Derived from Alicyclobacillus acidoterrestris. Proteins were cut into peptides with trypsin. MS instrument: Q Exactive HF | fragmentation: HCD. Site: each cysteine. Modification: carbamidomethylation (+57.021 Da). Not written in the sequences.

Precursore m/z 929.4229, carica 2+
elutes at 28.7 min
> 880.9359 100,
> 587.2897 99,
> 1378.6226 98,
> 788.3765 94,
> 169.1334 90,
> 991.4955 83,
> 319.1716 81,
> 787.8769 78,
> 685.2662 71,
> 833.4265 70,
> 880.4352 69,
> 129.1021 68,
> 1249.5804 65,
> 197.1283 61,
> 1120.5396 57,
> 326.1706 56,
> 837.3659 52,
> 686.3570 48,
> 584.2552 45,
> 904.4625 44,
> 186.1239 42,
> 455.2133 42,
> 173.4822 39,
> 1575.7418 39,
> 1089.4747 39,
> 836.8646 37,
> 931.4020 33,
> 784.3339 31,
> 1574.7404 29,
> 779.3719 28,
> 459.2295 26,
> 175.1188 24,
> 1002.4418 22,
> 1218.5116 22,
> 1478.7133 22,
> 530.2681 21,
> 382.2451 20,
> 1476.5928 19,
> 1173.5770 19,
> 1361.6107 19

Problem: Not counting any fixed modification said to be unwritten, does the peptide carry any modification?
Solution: Reportable modification: yes; phosphorylation on T15.

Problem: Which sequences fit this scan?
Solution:
- GKPVEEESAFVGAGT(ph)GSR | 85%
- GKPVEEESAFVGAGTGS(ph)R | 10%
The fragments leave the site open.

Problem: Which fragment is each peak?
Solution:
internal PV-CO 169.13
y1 175.12
b2 186.12
internal PV 197.13
y3 319.17
internal PVE 326.17
b4 382.25
b9-H2O++ 455.21
y5-H3PO4 459.23
y6-H3PO4 530.27
internal PVEEE 584.26
b11++ 587.29
y7 685.27
y8-H3PO4 686.36
y8 784.33
y16-H3PO4++ 787.88
y16-H3PO4++ isotope 788.38
y9-H3PO4 833.43
y16++ 836.86
y16++ isotope 837.37
parent-H3PO4++ 880.44
parent-H3PO4++ isotope 880.94
y10-H3PO4 904.46
y9 931.40
y11-H3PO4 991.50
y10 1002.44
y11 1089.47
y12-H3PO4 1120.54
b11 1173.58
y12 1218.51
y13-H3PO4 1249.58
y14-H3PO4 1378.62
y14 1476.59
y16-H3PO4 1574.74
y16-H3PO4 isotope 1575.74

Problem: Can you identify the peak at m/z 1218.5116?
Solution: For m/z 1218.5116, the assignment is y12: the last 12 residues (ESAFVGAGTGSR), charge 1+.

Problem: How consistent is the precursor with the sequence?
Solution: The theoretical value, m/z 929.4226, yields a relative error of +0.4 ppm.

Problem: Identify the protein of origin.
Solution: COX15/CtaA family protein (K1I37_04865, T0CZV8), residues 314 to 331.

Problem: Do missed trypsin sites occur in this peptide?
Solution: None present.